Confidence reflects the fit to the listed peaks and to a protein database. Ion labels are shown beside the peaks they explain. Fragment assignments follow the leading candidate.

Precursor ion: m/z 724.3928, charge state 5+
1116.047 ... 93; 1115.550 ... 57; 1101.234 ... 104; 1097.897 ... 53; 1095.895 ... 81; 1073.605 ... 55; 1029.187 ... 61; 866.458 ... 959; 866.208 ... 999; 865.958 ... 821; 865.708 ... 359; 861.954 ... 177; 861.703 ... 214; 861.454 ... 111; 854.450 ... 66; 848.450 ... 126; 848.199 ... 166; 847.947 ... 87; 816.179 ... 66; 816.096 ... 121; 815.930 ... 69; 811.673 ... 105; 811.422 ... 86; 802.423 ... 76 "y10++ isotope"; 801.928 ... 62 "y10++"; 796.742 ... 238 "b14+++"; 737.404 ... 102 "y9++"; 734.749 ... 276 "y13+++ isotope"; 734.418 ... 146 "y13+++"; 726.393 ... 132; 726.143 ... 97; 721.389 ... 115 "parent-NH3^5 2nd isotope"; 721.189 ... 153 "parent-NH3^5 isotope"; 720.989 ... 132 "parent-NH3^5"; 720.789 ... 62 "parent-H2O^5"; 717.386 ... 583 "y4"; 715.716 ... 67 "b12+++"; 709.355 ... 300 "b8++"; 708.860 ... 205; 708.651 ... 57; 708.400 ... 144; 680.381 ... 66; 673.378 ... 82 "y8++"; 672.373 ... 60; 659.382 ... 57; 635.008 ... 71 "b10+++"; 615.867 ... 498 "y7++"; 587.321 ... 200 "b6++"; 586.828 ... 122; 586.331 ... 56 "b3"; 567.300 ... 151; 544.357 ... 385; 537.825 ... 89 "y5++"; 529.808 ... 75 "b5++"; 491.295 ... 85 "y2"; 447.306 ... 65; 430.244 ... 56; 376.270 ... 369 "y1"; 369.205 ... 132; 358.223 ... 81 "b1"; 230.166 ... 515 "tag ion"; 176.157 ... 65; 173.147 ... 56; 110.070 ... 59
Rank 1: [+229.1629]-QVEK[+229.1629]N[+0.9840]DEDQK[+229.1629]IEQDGVK[+229.1629]PEDK[+229.1629]
How sure: good
Modifications: a TMT 6/10/11-plex tag on the N-terminus, a TMT 6/10/11-plex tag on K4, deamidation on N5, a TMT 6/10/11-plex tag on K10, a TMT 6/10/11-plex tag on K17 and a TMT 6/10/11-plex tag on K21 | Calculated mass: 3616.9810 Da | Precursor mass error: -14.7 ppm | Explained intensity: 39% | Backbone bonds with an ion: 14 of 20 | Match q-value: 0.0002 | From protein: Neuromodulin (Gap43, P06837) | Protein's organism: Mus musculus | Observed mass: 3616.928 Da | Stretches of unproven order: V2-E3, K4-N5, E7-D8, Q9-K10, G15-V16, P18-E19

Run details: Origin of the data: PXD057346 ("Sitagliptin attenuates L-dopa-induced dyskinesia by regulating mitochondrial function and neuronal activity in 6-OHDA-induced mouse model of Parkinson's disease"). The sample was obtained from Mus musculus. The digest was prepared with trypsin. MS/MS on Orbitrap Exploris 240, fragmentation by HCD.